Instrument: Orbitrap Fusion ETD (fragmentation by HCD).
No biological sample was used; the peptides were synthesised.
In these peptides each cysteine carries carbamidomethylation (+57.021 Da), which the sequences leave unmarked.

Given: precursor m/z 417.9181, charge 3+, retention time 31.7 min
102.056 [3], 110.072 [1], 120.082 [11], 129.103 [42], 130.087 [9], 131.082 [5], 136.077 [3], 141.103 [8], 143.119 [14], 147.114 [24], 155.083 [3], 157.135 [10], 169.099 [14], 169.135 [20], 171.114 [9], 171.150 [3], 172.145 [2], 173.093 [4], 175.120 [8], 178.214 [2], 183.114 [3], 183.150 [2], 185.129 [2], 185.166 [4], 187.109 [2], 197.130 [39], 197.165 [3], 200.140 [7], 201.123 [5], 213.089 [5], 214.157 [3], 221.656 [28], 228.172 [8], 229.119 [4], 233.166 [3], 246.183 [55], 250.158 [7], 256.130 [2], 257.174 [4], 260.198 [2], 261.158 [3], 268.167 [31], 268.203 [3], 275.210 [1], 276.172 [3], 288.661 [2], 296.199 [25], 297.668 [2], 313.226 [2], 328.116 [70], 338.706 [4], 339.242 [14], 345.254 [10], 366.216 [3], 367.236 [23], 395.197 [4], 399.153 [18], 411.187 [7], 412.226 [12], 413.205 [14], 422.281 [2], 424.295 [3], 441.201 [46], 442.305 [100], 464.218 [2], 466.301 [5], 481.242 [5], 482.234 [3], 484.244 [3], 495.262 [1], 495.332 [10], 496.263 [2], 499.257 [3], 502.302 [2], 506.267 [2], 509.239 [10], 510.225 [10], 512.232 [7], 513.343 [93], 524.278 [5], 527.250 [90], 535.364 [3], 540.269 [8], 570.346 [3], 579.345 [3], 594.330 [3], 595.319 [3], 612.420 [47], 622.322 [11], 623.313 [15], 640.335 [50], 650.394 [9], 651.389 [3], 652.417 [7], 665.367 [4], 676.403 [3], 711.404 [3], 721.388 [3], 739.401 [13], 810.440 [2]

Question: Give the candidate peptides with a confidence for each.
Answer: KAPDDLVAPVVK
Conf.: secure

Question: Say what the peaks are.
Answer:
mz,ion
129.103,y1-H2O+
130.087,y1-NH3+
141.103,int. AP-CO
143.119,int. VA-CO
147.114,y1+
169.099,int. AP
169.135,int. PV-CO
171.114,int. VA
172.145,a2+
183.114,b2-NH3+
197.130,int. PV
200.140,b2+
201.123,int. DL-CO
213.089,int. PD
221.656,y4++
228.172,y2-H2O+
229.119,int. DL
246.183,y2+
257.174,y5++
268.167,int. VAP
296.199,int. PVV
328.116,int. PDD
345.254,y3+
367.236,int. VAPV
395.197,b4-NH3+
399.153,int. APDD
412.226,b4+
424.295,y4-H2O+
441.201,int. PDDL
442.305,y4+
499.257,a5+
509.239,b5-H2O+
510.225,b5-NH3+
513.343,y5+
527.250,b5+
540.269,int. PDDLV
622.322,b6-H2O+
623.313,b6-NH3+
640.335,b6+
711.404,a7+
721.388,b7-H2O+
739.401,b7+
810.440,b8+

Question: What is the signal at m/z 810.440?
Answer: What appears at m/z 810.440 is b8+, namely the first 8 residues (KAPDDLVA), charge 1+.

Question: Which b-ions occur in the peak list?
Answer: b2, b4, b5, b6, b7 and b8.

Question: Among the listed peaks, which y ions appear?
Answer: y1, y2, y3, y4 and y5.

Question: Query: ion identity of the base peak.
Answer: Identity of m/z 442.305: y4+ - the last 4 residues (PVVK), charge 1+.